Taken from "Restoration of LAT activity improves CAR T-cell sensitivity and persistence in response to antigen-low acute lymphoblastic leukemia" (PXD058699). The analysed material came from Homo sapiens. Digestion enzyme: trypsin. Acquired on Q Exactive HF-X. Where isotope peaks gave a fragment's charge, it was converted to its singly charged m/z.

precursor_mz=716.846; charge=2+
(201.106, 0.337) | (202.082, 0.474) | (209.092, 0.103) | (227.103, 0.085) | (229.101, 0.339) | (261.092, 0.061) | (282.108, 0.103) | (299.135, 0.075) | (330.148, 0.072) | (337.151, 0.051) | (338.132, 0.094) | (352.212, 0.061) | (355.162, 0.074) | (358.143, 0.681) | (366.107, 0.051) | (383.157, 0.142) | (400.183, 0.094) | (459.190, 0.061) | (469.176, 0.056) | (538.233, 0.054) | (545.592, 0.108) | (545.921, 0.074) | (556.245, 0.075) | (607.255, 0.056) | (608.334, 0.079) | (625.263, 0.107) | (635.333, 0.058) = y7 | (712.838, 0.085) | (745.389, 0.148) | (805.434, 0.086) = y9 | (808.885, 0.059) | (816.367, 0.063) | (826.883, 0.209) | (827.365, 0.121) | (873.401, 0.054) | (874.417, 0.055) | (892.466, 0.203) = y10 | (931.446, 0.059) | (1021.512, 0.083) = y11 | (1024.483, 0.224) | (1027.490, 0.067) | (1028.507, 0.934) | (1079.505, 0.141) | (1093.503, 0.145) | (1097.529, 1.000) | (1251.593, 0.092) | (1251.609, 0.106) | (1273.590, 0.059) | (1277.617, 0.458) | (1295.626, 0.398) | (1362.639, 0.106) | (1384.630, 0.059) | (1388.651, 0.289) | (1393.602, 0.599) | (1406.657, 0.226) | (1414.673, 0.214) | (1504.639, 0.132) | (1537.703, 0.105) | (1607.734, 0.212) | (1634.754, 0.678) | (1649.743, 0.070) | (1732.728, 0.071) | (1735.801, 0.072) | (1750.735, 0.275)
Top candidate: QGPEESGLGDGTGPK(+4)
Certainty: 85%
Not ruled out: something else 15%
Modified residues: a SILAC label on K15
Chemical formula: C58H89[2H]4N17O25
Monoisotopic mass: 1431.6780 Da
Intensity explained: 4%
From protein: Unconventional myosin-XVIIIa (MYO18A, Q92614)
Position in protein: 731-745
Species: Homo sapiens
Order not shown by the fragments: Q1-E4, G7-L8, G9-K15